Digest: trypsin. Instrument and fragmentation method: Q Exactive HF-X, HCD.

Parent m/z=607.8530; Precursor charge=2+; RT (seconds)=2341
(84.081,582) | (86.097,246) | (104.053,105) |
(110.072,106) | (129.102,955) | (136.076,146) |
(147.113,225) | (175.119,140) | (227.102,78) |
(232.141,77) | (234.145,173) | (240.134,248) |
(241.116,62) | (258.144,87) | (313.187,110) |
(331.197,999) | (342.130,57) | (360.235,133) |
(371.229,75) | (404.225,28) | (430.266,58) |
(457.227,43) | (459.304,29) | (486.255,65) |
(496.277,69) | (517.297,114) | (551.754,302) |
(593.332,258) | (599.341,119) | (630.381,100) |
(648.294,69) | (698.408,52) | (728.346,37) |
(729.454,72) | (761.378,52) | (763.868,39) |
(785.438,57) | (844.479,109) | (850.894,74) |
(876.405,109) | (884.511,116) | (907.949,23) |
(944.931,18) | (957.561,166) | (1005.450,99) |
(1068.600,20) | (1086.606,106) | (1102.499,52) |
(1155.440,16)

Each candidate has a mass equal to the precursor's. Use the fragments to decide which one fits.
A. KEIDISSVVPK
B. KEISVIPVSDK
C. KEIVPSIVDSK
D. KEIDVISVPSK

Answer: D
Counting the matched b and y ions gives 10 for A, 7 for B, 8 for C and 17 for D.

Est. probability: 99%
Identified fragments: imm(K-NH3) at 84.08, imm(L/I) at 86.10, y1-H2O at 129.10, y1 at 147.11, y2 at 234.15, b2-H2O at 240.13, b2-NH3 at 241.12, b2 at 258.14, y3-H2O at 313.19, y3 at 331.20, b3 at 371.23, y4 at 430.27, int EIDV at 457.23, b4 at 486.26, y5 at 517.30, parent-NH3++ at 599.34, y6 at 630.38, b6 at 698.41, y7 at 729.45, b7 at 785.44, y8 at 844.48, b8 at 884.51, y9 at 957.56, b10 at 1068.60, y10 at 1086.61